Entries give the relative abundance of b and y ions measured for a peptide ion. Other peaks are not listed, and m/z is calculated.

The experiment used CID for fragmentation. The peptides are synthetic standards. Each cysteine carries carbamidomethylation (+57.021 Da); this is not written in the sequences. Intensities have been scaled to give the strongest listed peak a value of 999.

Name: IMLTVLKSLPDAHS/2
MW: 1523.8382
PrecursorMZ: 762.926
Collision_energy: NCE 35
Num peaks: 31
243.109 54 y(2)+
245.132 67 b(2)+
314.146 242 y(3)+
358.216 45 b(3)+
400.259 32 b(7)++
429.173 38 y(4)+
459.264 63 b(4)+
484.264 23 y(9)++
500.317 14 b(9)++
526.226 658 y(5)+
558.332 214 b(5)+
584.322 140 y(11)++
606.357 30 b(11)++
639.310 246 y(6)+
640.864 392 y(12)++
671.416 110 b(6)+
706.384 215 y(13)++
710.405 999 b(13)++
726.342 668 y(7)+
799.511 94 b(7)+
854.437 514 y(8)+
886.543 203 b(8)+
967.521 678 y(9)+
999.627 429 b(9)+
1066.589 215 y(10)+
1096.680 13 b(10)+
1167.637 177 y(11)+
1211.707 432 b(11)+
1280.721 108 y(12)+
1282.744 327 b(12)+
1411.761 5 y(13)+

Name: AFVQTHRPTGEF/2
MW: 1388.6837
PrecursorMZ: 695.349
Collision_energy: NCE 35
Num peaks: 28
219.113 76 b(2)+
295.129 4 y(2)+
318.181 58 b(3)+
352.150 10 y(3)+
353.680 1 y(6)++
422.209 22 y(7)++
446.240 37 b(4)+
453.198 21 y(4)+
469.254 3 b(8)++
472.733 53 y(8)++
519.778 101 b(9)++
536.762 84 y(9)++
547.287 52 b(5)+
548.288 88 b(10)++
550.251 484 y(5)+
586.296 592 y(10)++
612.810 999 b(11)++
684.346 87 b(6)+
706.352 382 y(6)+
840.448 790 b(7)+
843.411 529 y(7)+
937.500 15 b(8)+
944.458 577 y(8)+
1038.548 10 b(9)+
1072.517 236 y(9)+
1095.569 11 b(10)+
1171.585 72 y(10)+
1224.612 7 b(11)+

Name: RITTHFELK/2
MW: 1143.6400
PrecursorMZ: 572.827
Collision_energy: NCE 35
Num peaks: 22
260.197 176 y(2)+
270.192 10 b(2)+
305.177 51 b(5)++
337.187 6 y(5)++
371.240 75 b(3)+
378.711 66 b(6)++
387.711 6 y(6)++
389.239 43 y(3)+
438.235 7 y(7)++
443.233 999 b(7)++
472.288 41 b(4)+
494.777 9 y(8)++
499.775 496 b(8)++
536.308 130 y(4)+
609.347 166 b(5)+
673.367 21 y(5)+
756.415 119 b(6)+
774.414 16 y(6)+
875.462 17 y(7)+
885.458 480 b(7)+
988.546 11 y(8)+
998.542 287 b(8)+

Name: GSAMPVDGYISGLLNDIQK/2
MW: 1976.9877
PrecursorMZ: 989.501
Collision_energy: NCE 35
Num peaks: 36
347.138 21 b(4)+
388.255 25 y(3)+
444.191 10 b(5)+
494.277 2 y(9)++
503.282 52 y(4)+
543.260 28 b(6)+
617.325 126 y(5)+
632.351 5 y(11)++
658.286 103 b(7)+
715.308 12 b(8)+
718.375 6 y(13)++
730.409 159 y(6)+
816.436 999 y(15)++
843.493 55 y(7)+
878.371 98 b(9)+
881.956 208 y(16)++
900.515 198 y(8)+
917.474 52 y(17)++
987.547 1 y(9)+
991.455 1 b(10)+
1078.487 63 b(11)+
1100.631 210 y(10)+
1135.509 17 b(12)+
1248.593 67 b(13)+
1263.694 57 y(11)+
1320.716 302 y(12)+
1361.677 72 b(14)+
1435.743 130 y(13)+
1475.720 32 b(15)+
1534.811 20 y(14)+
1590.747 22 b(16)+
1631.864 317 y(15)+
1703.831 26 b(17)+
1762.904 1 y(16)+
1831.890 22 b(18)+
1833.942 3 y(17)+

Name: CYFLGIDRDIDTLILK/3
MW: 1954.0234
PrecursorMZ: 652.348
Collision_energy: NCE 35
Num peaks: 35
187.144 4 y(3)++
260.197 24 y(2)+
294.210 8 y(5)++
324.101 67 b(2)+
351.723 4 y(6)++
373.281 20 y(3)+
408.265 10 y(7)++
471.170 125 b(3)+
486.365 39 y(4)+
513.247 68 b(8)++
543.830 53 y(9)++
584.254 44 b(4)+
587.413 125 y(5)+
601.343 104 y(10)++
627.303 46 b(10)++
641.275 130 b(5)+
684.816 27 b(11)++
686.396 459 y(12)++
702.440 62 y(6)+
735.340 25 b(12)++
742.938 374 y(13)++
754.359 37 b(6)+
791.882 25 b(13)++
815.524 30 y(7)+
816.472 999 y(14)++
848.424 43 b(14)++
869.386 26 b(7)+
904.966 27 b(15)++
930.551 20 y(8)+
1025.487 4 b(8)+
1086.652 8 y(9)+
1140.514 13 b(9)+
1201.679 1 y(10)+
1253.598 1 b(10)+
1582.757 1 b(13)+

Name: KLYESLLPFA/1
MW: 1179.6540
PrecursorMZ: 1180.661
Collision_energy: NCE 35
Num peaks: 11
405.250 21 b(3)+
447.260 7 y(4)+
534.292 45 b(4)+
560.344 7 y(5)+
621.324 23 b(5)+
647.376 25 y(6)+
734.408 77 b(6)+
847.492 999 b(7)+
939.482 3 y(8)+
944.545 27 b(8)+
1091.614 108 b(9)+

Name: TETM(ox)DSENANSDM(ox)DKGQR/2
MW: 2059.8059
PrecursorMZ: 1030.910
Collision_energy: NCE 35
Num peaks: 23
360.199 169 y(3)+
479.181 13 b(4)+
488.294 999 y(4)+
533.733 20 y(9)++
569.251 16 y(10)++
594.208 141 b(5)+
603.321 210 y(5)+
734.310 604 y(13)++
750.356 811 y(6)+
810.282 60 b(7)+
924.325 67 b(8)+
943.854 16 b(17)++
952.415 222 y(8)+
995.362 469 b(9)+
1066.458 408 y(9)+
1109.405 49 b(10)+
1137.495 313 y(10)+
1196.437 108 b(11)+
1251.538 481 y(11)+
1311.464 345 b(12)+
1380.581 33 y(12)+
1467.613 734 y(13)+
1701.621 96 b(15)+

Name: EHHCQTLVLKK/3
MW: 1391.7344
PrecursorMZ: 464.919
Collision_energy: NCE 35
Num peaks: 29
138.108 2 y(2)++
147.113 128 y(1)+
244.184 71 y(4)++
267.109 218 b(2)+
275.208 113 y(2)+
282.603 32 b(4)++
300.726 83 y(5)++
346.632 86 b(5)++
351.250 78 y(6)++
388.292 554 y(3)+
397.156 166 b(6)++
404.168 66 b(3)+
415.279 60 y(7)++
487.360 940 y(4)+
495.294 448 y(8)++
503.232 285 b(8)++
563.824 999 y(9)++
564.198 738 b(4)+
600.444 490 y(5)+
623.822 298 b(10)++
632.353 241 y(10)++
692.257 21 b(5)+
701.492 182 y(6)+
793.305 17 b(6)+
829.551 16 y(7)+
906.389 16 b(7)+
989.581 12 y(8)+
1005.457 27 b(8)+
1118.541 39 b(9)+

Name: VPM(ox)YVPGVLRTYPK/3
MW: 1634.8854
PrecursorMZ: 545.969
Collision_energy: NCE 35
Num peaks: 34
197.128 56 b(2)+
204.118 1 y(3)++
244.166 55 y(2)+
332.692 3 y(5)++
344.164 44 b(3)+
389.235 19 y(6)++
407.229 11 y(3)+
438.769 12 y(7)++
467.279 21 y(8)++
507.227 178 b(4)+
508.277 64 y(4)+
515.806 310 y(9)++
564.815 12 b(10)++
565.340 245 y(10)++
606.296 79 b(5)+
615.339 54 b(11)++
646.872 679 y(11)++
664.378 25 y(5)+
696.871 285 b(12)++
703.348 18 b(6)+
720.389 999 y(12)++
745.397 22 b(13)++
760.370 61 b(7)+
768.916 288 y(13)++
777.462 25 y(6)+
859.438 20 b(8)+
876.530 5 y(7)+
933.552 5 y(8)+
972.522 2 b(9)+
1030.604 84 y(9)+
1129.673 3 y(10)+
1229.671 1 b(11)+
1292.736 2 y(11)+
1392.734 2 b(12)+

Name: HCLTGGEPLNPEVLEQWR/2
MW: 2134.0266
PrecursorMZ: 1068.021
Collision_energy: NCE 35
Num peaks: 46
298.097 7 b(2)+
361.198 16 y(2)+
411.181 24 b(3)+
483.229 1 b(9)++
489.257 65 y(3)+
512.229 23 b(4)+
540.251 1 b(10)++
569.250 28 b(5)+
588.777 1 b(11)++
618.299 92 y(4)+
626.271 40 b(6)+
642.341 11 y(10)++
653.298 1 b(12)++
702.832 2 b(13)++
731.383 205 y(5)+
755.314 461 b(7)+
755.388 461 y(12)++
759.375 1 b(14)++
812.410 4 y(14)++
823.896 4 b(15)++
830.452 102 y(6)+
852.367 11 b(8)+
862.934 5 y(15)++
887.925 4 b(16)++
919.476 15 y(16)++
959.495 17 y(7)+
965.451 130 b(9)+
980.965 3 b(17)++
1056.547 533 y(8)+
1079.494 228 b(10)+
1170.590 215 y(9)+
1176.547 11 b(11)+
1283.674 23 y(10)+
1305.589 54 b(12)+
1380.727 999 y(11)+
1404.658 141 b(13)+
1509.770 67 y(12)+
1517.742 58 b(14)+
1566.791 91 y(13)+
1623.812 175 y(14)+
1646.784 65 b(15)+
1724.860 182 y(15)+
1774.843 29 b(16)+
1837.944 160 y(16)+
1960.922 35 b(17)+
1997.975 15 y(17)+

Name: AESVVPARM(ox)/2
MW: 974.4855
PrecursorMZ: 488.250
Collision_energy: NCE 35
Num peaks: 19
166.053 151 y(1)+
201.087 329 b(2)+
245.626 18 y(4)++
288.119 143 b(3)+
295.160 49 y(5)++
322.154 35 y(2)+
344.694 5 y(6)++
387.187 353 b(4)+
388.210 222 y(7)++
393.191 36 y(3)+
405.727 94 b(8)++
452.731 53 y(8)++
583.309 24 b(6)+
589.313 999 y(5)+
654.346 15 b(7)+
688.381 152 y(6)+
775.413 567 y(7)+
810.447 84 b(8)+
904.456 4 y(8)+

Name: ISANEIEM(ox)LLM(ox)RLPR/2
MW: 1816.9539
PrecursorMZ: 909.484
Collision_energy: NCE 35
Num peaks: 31
272.160 242 b(3)+
272.172 242 y(2)+
385.256 308 y(3)+
386.203 156 b(4)+
515.246 151 b(5)+
531.302 282 y(8)++
541.357 178 y(4)+
628.330 133 b(6)+
652.365 600 y(10)++
688.392 122 y(5)+
716.886 120 y(11)++
717.360 300 b(12)++
757.373 246 b(7)+
773.902 999 b(13)++
773.908 999 y(12)++
801.476 232 y(6)+
809.426 281 y(13)++
822.428 213 b(14)++
852.942 244 y(14)++
914.560 74 y(7)+
1017.492 180 b(9)+
1061.596 333 y(8)+
1130.576 118 b(10)+
1190.638 31 y(9)+
1277.612 85 b(11)+
1303.723 58 y(10)+
1433.713 145 b(12)+
1546.797 511 b(13)+
1546.808 511 y(12)+
1617.845 6 y(13)+
1643.849 76 b(14)+

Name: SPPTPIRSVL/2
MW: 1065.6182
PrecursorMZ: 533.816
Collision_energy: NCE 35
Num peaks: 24
185.092 122 b(2)+
231.170 5 y(2)+
282.145 24 b(3)+
294.197 1 y(5)++
318.202 7 y(3)+
342.724 49 y(6)++
375.219 22 b(7)++
383.193 154 b(4)+
393.248 5 y(7)++
418.735 19 b(8)++
441.774 499 y(8)++
468.269 999 b(9)++
474.303 43 y(4)+
480.245 4 b(5)+
490.300 300 y(9)++
587.388 8 y(5)+
593.329 24 b(6)+
684.440 462 y(6)+
749.430 15 b(7)+
785.488 88 y(7)+
836.462 12 b(8)+
882.541 741 y(8)+
935.531 51 b(9)+
979.594 1 y(9)+